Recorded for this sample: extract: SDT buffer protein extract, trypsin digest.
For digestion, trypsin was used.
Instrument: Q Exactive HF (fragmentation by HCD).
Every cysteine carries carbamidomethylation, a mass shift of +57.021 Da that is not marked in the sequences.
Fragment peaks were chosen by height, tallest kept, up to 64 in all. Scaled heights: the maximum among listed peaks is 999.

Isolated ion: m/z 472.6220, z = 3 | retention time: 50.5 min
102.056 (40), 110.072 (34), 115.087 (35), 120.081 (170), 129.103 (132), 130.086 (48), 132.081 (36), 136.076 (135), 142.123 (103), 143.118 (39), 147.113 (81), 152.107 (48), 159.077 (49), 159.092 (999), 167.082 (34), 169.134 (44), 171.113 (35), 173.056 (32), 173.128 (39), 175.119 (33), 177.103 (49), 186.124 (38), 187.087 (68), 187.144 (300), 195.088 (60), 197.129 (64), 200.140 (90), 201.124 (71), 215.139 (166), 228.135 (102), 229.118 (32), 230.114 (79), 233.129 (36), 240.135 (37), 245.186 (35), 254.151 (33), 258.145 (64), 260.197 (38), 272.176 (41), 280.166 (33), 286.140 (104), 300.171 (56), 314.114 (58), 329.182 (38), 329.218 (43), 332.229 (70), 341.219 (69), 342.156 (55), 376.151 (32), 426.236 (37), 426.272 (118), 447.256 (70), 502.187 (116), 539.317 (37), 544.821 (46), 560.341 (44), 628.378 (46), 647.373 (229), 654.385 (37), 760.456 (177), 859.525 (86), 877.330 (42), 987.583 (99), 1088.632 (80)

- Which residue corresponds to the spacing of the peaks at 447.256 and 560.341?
  The residue matching the gap of 113.085 is leucine or isoleucine (L/I), residue mass 113.084.

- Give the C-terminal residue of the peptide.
  Residue: lysine (K).

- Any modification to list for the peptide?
  No, none.

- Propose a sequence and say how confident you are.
  LTLTGAVLSLDGKK
Assignment confidence: almost certain, 99%
Other possibilities: -

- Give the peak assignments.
  129.103 y1-H2O
130.086 y1-NH3
147.113 y1
187.144 a2
197.129 b2-H2O
215.139 b2
228.135 GAV internal
230.114 TGA internal
286.140 LDG internal
329.182 TGAV internal
332.229 y3
341.219 GAVL internal
447.256 y4
539.317 b6-H2O
544.821 y11++
560.341 y5
647.373 y6
760.456 y7
859.525 y8
987.583 y10
1088.632 y11

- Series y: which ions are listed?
  y1, y3, y4, y5, y6, y7, y8, y10 and y11.

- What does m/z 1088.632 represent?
  m/z 1088.632 corresponds to y11, i.e. the last 11 residues (TGAVLSLDGKK), charge 1+.